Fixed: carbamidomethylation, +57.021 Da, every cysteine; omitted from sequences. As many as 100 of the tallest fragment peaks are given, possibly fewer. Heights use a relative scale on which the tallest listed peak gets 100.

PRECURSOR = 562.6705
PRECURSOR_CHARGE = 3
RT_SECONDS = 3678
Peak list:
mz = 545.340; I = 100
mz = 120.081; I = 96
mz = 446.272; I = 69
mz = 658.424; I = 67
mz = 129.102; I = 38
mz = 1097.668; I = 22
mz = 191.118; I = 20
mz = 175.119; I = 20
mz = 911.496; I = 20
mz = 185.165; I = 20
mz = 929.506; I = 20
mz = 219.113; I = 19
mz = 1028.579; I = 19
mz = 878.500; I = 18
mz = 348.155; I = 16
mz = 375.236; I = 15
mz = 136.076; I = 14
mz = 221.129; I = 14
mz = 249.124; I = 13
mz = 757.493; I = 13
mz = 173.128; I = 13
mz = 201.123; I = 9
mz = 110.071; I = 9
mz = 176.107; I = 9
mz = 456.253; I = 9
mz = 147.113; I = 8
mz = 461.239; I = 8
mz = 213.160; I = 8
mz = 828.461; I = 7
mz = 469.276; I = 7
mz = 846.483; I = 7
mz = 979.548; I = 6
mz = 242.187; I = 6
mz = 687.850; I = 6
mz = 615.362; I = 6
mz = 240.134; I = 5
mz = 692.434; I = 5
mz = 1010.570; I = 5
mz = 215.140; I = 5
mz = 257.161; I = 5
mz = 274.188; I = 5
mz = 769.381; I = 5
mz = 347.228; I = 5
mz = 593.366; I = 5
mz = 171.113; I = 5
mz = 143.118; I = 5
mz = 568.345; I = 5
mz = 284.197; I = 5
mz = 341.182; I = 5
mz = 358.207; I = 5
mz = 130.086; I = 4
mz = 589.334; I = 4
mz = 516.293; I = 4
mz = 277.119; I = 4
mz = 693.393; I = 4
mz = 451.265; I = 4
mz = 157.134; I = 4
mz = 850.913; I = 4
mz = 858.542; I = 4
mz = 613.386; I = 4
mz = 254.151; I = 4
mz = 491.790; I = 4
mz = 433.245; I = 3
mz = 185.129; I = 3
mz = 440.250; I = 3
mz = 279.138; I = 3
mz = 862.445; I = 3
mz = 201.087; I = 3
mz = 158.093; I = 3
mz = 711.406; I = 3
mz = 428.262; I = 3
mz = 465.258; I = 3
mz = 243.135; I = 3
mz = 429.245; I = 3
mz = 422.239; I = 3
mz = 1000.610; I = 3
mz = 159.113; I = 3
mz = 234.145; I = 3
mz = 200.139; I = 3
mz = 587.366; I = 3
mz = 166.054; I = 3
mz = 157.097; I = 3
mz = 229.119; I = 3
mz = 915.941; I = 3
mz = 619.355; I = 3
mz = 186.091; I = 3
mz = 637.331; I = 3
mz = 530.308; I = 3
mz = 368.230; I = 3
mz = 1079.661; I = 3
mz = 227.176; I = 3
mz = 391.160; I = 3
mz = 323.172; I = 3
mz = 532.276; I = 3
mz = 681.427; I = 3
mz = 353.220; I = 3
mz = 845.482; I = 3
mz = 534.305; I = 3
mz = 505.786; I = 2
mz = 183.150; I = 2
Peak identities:
175.12	y1 +R
274.19	y2 +V
375.24	y3 +T
446.27	y4 +A
545.34	y5 +V
658.42	y6 +I
757.49	y7 +V
858.54	y8 +T
1000.61	y10 +AA
1097.67	y11 +P
613.39	y12 2+ +K
219.11	b2 +FA
348.16	b3 +E
461.24	b4 +L
589.33	b5 +K
828.46	b8 +PAA
929.51	b9 +T
465.26	b9 2+
1028.58	b10 +V
158.09	y1-NH3
257.16	y2-NH3
358.21	y3-NH3
428.26	y4-H2O
429.25	y4-NH3
1079.66	y11-H2O
911.50	b9-H2O
456.25	b9-H2O 2+
1010.57	b10-H2O
505.79	b10-H2O 2+
191.12	a2
433.25	a4
143.12	internal VA-CO
171.11	internal VA
173.13	internal TV-CO
185.17	internal VI-CO
201.09	internal AE
201.12	internal TV
213.16	internal VI
215.14	internal EL-CO
240.13	internal PAA
242.19	internal LK
243.14	internal EL
284.20	internal IVA
341.18	internal PAAT
368.23	internal KPAA
440.25	internal PAATV
120.08	imm. F
Call: FAELKPAATVIVATVR (prob. 0.99)
Mods: none | Precursor mass error: +1.2 ppm | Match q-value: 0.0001 | Precursor neutral mass: 1684.990 Da | Order not fixed by the main ion series: F1-A2

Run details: Proteolysis: trypsin. For these measurements the instrument was Orbitrap Exploris 480 and fragmentation was done by HCD.